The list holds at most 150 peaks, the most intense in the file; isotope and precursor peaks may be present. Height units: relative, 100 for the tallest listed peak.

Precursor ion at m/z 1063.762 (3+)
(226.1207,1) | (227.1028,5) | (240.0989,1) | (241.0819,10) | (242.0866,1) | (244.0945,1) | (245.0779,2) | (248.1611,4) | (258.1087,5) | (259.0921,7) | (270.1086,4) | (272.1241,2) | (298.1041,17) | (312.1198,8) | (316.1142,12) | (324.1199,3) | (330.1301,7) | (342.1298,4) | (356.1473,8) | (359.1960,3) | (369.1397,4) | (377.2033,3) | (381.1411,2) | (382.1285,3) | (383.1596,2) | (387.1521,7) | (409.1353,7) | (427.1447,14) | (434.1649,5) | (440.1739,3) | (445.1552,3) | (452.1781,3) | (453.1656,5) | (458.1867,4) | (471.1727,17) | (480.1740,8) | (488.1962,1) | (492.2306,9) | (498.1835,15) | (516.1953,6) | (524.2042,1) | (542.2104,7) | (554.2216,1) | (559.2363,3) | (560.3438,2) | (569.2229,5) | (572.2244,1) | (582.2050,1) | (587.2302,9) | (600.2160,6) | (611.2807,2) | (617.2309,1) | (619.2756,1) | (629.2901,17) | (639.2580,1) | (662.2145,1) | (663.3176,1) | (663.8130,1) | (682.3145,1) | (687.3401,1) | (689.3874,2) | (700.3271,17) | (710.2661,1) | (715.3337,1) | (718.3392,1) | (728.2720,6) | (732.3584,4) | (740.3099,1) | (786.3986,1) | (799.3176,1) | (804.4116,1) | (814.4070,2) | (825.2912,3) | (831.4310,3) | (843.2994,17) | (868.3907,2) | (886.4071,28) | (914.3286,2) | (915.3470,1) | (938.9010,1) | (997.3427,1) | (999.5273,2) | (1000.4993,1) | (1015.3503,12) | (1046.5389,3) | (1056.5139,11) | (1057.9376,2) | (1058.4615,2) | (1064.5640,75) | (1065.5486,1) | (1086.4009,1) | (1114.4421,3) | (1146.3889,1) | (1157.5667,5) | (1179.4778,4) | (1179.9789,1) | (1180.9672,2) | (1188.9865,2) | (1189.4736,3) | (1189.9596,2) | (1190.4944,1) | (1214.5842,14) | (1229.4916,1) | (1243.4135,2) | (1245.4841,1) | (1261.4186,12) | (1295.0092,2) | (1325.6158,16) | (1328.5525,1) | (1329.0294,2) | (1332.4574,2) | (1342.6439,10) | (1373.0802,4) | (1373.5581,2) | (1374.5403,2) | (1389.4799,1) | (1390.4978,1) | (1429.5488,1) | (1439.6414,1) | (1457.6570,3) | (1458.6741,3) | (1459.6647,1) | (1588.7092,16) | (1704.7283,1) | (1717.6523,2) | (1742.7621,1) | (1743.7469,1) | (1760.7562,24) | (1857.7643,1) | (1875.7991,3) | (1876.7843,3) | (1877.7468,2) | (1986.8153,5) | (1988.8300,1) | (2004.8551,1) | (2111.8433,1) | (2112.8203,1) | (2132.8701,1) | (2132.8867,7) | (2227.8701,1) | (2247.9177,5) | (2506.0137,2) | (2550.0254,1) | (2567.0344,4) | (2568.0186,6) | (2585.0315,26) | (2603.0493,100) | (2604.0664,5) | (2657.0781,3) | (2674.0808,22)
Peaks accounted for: 248.1611 y2+; 377.2033 y3+; 492.2306 y4+; 629.2901 y5+; 700.3271 y6+; 886.4071 y7+; 1056.5139 y9+; 1157.5667 y10+; 1214.5842 y11+; 1342.6439 y12+; 1457.6570 y13+; 1588.7092 y14+; 1760.7562 y16+; 1875.7991 y17+; 2132.8867 y19+; 2247.9177 y20+; 1188.9865 y21++; 2506.0137 y22+; 2603.0493 y23+; 2674.0808 y24+; 316.1142 b3+; 445.1552 b4+; 516.1953 b5+; 587.2302 b6+; 359.1960 y3-H2O+; 611.2807 y5-H2O+; 682.3145 y6-H2O+; 868.3907 y7-H2O+; 1325.6158 y12-NH3+; 663.3176 y12-NH3++; 1742.7621 y16-H2O+; 1743.7469 y16-NH3+; 1857.7643 y17-H2O+; 1986.8153 y18-NH3+; 1057.9376 y19-H2O++; 2585.0315 y23-H2O+; 2657.0781 y24-NH3+; 1328.5525 y24-H2O++; 1329.0294 y24-NH3++; 298.1041 b3-H2O+; 427.1447 b4-H2O+; 498.1835 b5-H2O+; 569.2229 b6-H2O+; 488.1962 a5+; 559.2363 a6+; 227.1028 internal PE; 240.0989 internal EQ-H2O; 241.0819 internal EE-H2O; 244.0945 internal QD; 245.0779 internal ED; 258.1087 internal EQ; 259.0921 internal EE; 272.1241 internal EAA; 312.1198 internal EEA-H2O; 330.1301 internal EEA; 356.1473 internal PEE; 387.1521 internal GEEA; 471.1727 internal PEED; 600.2160 internal PEEDE; 728.2720 internal PEEDEQ; 242.0866 internal EE-H2O M+1; 663.8130 y12-NH3++ M+1; 2604.0664 y23+ M+1
Likeliest peptide: EGEEAAPEEDEQDGDMDQGTGIWAHDETK
Estimated probability: 98%
PTMs: none
Chemical formula: C129H189N35O58S
Calculated mass: 3188.2636 Da
Backbone bonds with an ion: 22 of 28
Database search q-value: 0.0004
Protein match: Translation initiation factor IF2/IF5 domain-containing protein (SMACR_07512, A0A8S8ZUL0)
Position in protein: 137-165
Organism: Sordaria macrospora

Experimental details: The sample derives from Sordaria macrospora. Digestion: trypsin. Acquisition was done on Q Exactive HF. Peaks come from MaxQuant's processed lists, in which most multiply charged fragments are given as 1+.